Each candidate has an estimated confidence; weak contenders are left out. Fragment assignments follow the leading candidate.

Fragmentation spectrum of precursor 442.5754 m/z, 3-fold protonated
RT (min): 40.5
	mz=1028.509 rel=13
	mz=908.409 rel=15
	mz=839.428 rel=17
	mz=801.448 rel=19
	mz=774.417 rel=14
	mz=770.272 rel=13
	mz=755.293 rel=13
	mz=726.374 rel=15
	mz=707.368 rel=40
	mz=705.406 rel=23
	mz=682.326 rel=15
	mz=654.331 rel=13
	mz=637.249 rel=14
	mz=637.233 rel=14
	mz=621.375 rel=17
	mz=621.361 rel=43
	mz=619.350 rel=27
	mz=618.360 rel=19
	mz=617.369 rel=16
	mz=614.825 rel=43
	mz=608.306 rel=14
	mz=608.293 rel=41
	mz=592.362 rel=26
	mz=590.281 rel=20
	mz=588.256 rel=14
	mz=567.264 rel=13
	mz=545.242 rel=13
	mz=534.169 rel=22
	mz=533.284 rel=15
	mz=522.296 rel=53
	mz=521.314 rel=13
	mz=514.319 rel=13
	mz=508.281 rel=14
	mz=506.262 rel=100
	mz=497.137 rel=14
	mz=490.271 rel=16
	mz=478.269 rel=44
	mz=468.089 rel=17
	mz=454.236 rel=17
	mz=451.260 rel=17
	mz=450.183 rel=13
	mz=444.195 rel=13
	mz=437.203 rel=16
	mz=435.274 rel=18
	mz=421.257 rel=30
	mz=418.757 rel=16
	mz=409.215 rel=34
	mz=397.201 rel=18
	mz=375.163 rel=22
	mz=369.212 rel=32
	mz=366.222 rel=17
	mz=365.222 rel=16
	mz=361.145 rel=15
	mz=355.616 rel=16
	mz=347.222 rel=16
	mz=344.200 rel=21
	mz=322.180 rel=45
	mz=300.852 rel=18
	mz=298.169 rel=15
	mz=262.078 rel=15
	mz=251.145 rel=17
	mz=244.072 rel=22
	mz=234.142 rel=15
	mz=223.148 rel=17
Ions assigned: 234.14 -> y2 | 298.17 -> b3 | 347.22 -> y3 | 369.21 -> b4 | 478.27 -> a5 | 506.26 -> b5 | 590.28 -> y5-H2O | 608.31 -> y5 | 614.83 -> y11(2+) | 619.35 -> b6 | 707.37 -> y6 | 801.45 -> b8-H2O
Best candidate: PSLAHLVTC(cam)LSK
Reliability: confident
Also possible: none
Modified residues: carbamidomethylation on C9
Elemental formula: C58H100N16O17S
Share of listed intensity explained: 28%
Precursor neutral mass: 1324.704 Da
Order taken from the database: S2-L3, T8-C9, S11-K12

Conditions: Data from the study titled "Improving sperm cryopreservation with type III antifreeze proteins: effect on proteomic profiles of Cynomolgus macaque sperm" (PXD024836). The sample: organism: Macaca fascicularis; material: sperm. enzyme=trypsin. These spectra were measured on timsTOF Pro.